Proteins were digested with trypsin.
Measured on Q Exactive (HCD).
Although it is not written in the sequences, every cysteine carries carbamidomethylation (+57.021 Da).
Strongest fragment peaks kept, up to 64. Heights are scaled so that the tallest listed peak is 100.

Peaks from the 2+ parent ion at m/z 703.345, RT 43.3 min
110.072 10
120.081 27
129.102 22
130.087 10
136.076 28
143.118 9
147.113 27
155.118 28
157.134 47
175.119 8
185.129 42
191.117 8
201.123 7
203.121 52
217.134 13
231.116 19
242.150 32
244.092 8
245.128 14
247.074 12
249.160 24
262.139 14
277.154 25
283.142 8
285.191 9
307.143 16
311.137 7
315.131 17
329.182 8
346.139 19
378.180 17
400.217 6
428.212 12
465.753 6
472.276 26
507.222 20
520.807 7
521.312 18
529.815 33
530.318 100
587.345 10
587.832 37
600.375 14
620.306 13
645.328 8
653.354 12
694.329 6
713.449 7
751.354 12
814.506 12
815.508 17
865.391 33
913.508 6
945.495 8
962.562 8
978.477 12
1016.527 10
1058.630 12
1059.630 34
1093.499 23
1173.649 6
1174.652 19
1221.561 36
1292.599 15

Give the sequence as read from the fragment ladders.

From precursor m/z 703.345 and charge 2+, the neutral mass comes to 1404.675 Da.

y ladder as read from the C-terminus, with water plus a proton (19.018) as the base:
y1 147.113: +128.095 = K
y2 307.143: +160.030 = C(+57.02)
y3 378.180: +71.037 = A
y4 507.222: +129.042 = E
y5 620.306: +113.084 = L/I
y6 751.354: +131.048 = M
y7 865.391: +114.037 = N
y8 978.477: +113.086 = L/I
y9 1093.499: +115.022 = D
y(n) 1221.561: +128.062 = possibly Q, or A + G
y(n) 1292.599: +71.038 = A
MH+ exceeds the last y ion by 113.08, corresponding to L/I

b series (read from the N-terminus; start 1.007, a proton):
b2 185.129: +184.122 = possibly A + L/I
b3 242.150: +57.021 = G
b(n) 428.212: +186.062 = possibly W, or A + D, or E + G

Given the precursor mass, the b ion at 242.150 and the y ion at 1093.499 break bonds that are 71.04 apart: A

IAGADINMLEACK, calculated mass 1404.674 Da, is the peptide that was matched. These steps cannot tell L from I.

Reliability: confident
Fragment assignments: y1+ +K 147.113; y2+ +C 307.143; y3+ +A 378.180; y4+ +E 507.222; y5+ +L 620.306; y6+ +M 751.354; y7+ +N 865.391; y8+ +I 978.477; y9+ +D 1093.499; y11+ +GA 1221.561; y12+ +A 1292.599; b2+ +IA 185.129; b3+ +G 242.150; b5+ +AD 428.212; y1-H2O+ 129.102; y1-NH3+ 130.087; a2+ 157.134; a5+ 400.217; int(GAD) 244.092; int(AGAD) 315.131